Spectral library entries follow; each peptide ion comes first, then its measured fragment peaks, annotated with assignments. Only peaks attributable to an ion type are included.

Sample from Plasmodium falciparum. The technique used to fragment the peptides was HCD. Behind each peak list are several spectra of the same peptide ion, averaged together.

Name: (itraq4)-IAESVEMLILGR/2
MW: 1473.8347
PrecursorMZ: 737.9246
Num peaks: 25
145.108 75 whole tag
158.092 18 y1-NH3
175.118 28 y1
258.193 18 b1
328.196 14 y3-NH3
329.230 18 b2
345.224 53 y3
430.277 23 a3
458.273 76 b3
458.309 41 y4
527.294 72 b4-H2O
545.306 63 b4
571.391 36 y5
616.378 19 a5
626.358 63 b5-H2O
644.373 20 b5
702.432 66 y6
728.919 18 p-H2O^2
773.423 100 b6
774.416 29 b6 isotope
831.477 89 y7
904.457 35 b7
930.542 51 y8
1146.622 16 y10
1217.648 34 y11
Confidence: secure, 99%

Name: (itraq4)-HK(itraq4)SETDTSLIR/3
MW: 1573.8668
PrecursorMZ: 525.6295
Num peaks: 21
110.071 17 imm H
145.107 37 whole tag
158.092 11 y1-NH3
175.119 15 y1
385.722 23 b4^2
484.756 8 b6-H2O^2
488.318 28 y4
493.760 82 b6^2
519.626 58 p-H2O^3
535.280 17 b7-H2O^2
544.286 15 b7^2
578.794 46 b8-H2O^2
587.802 13 b8^2
588.312 9 b8^2 isotope
589.367 100 y5
635.339 13 b9-H2O^2
638.355 9 y10-H2O^2
647.359 92 y10^2
704.391 19 y6
805.441 38 y7
1021.516 19 y9
Confidence: secure, 99%

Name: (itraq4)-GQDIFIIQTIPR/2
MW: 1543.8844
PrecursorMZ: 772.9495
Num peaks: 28
145.108 7 whole tag
158.092 4 y1-NH3
175.119 10 y1
183.149 2 int. IP-CO
202.130 2 b1
211.144 2 int. IP
272.172 5 y2
302.195 2 a2
330.190 8 b2
385.255 3 y3
428.189 3 b3-NH3
445.217 100 b3
486.303 7 y4
530.307 3 a4
558.300 27 b4
596.352 2 y5-H2O
597.334 2 y5-NH3
614.363 14 y5
677.372 4 a5
705.370 19 b5
727.446 20 y6
764.440 6 p-NH3^2
790.464 2 a6
818.454 10 b6
840.531 14 y7
931.536 4 b7
987.599 18 y8
1100.684 8 y9
Confidence: secure, 99%

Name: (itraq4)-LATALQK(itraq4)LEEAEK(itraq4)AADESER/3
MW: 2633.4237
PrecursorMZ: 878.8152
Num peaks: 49
145.108 47 whole tag
158.093 7 y1-NH3
175.119 63 y1
230.199 22 a1
258.194 44 b1
329.232 14 b2
391.194 30 y3
402.284 5 a3
412.270 21 b3-H2O
430.280 16 b3
483.307 18 b4-H2O
501.317 43 b4
502.226 10 y4-H2O
507.831 19 b7^2
520.237 100 y4
525.271 21 y8^2
564.374 15 b8^2
589.793 9 y9^2
614.401 19 b5
625.312 25 y10^2
628.896 21 b9^2
635.263 15 y5
689.832 22 y11^2
693.420 18 b10^2
706.302 21 y6
742.461 12 b6
777.339 29 y7
810.898 9 y13^2
872.815 43 p-H2O^3
929.560 21 b13^2
946.995 24 y14^2
965.077 10 b14^2
1000.595 8 b15^2
1002.515 24 y15-NH3^2
1011.025 20 y15^2
1014.657 7 b7
1049.533 14 y8
1058.109 57 b16^2
1067.568 34 y16^2
1103.087 36 y17^2
1122.621 8 b17^2
1153.609 30 y18^2
1180.616 10 y19-NH3^2
1189.128 76 y19^2
1221.656 6 b19-H2O^2
1230.669 12 b19^2
1249.614 11 y10
1378.655 9 y11
1507.697 9 y12
Confidence: secure, 99%

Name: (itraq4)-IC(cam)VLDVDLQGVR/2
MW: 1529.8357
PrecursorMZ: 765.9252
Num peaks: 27
145.108 13 whole tag
158.092 3 y1-NH3
175.118 7 y1
232.111 4 int. C(cam)V-CO
258.193 6 b1
260.106 5 int. C(cam)V
331.208 8 y3
373.190 3 int. C(cam)VL
390.227 3 a2
418.224 22 b2
442.241 3 y4-NH3
459.267 8 y4
489.298 13 a3
517.292 36 b3
572.351 100 y5
602.383 6 a4
630.376 22 b4
670.348 7 y6-NH3
687.378 19 y6
745.403 28 b5
786.446 45 y7
844.472 8 b6
901.473 40 y8
959.494 12 b7
1014.553 28 y9
1113.631 7 y10
1273.655 8 y11
Confidence: secure, 99%

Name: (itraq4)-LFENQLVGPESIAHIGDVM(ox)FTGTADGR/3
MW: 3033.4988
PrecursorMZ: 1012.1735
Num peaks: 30
110.071 100 imm H
145.108 53 whole tag
175.119 38 y1
232.141 82 y2
258.194 32 b1
272.161 42 int. SIA
284.125 20 int. GPE
286.141 29 int. IGD
371.156 14 int. GPES
405.263 15 b2
534.305 31 b3
576.278 15 y6
648.349 25 b4
677.328 16 y7
746.849 16 y14^2
776.407 90 b5
840.450 28 b14^2
889.493 78 b6
907.425 16 y9-CH4SO
988.563 72 b7
990.842 27 p-CH4SO^3
991.984 17 y20-CH4SO^2
1006.494 31 p-NH3^3
1006.845 17 p-NH3^3 isotope
1023.986 14 y20^2
1024.486 23 y20^2 isotope
1045.582 22 b8
1178.541 47 y12-CH4SO
1291.632 22 y13-CH4SO
1355.635 14 y13
Confidence: secure, 99%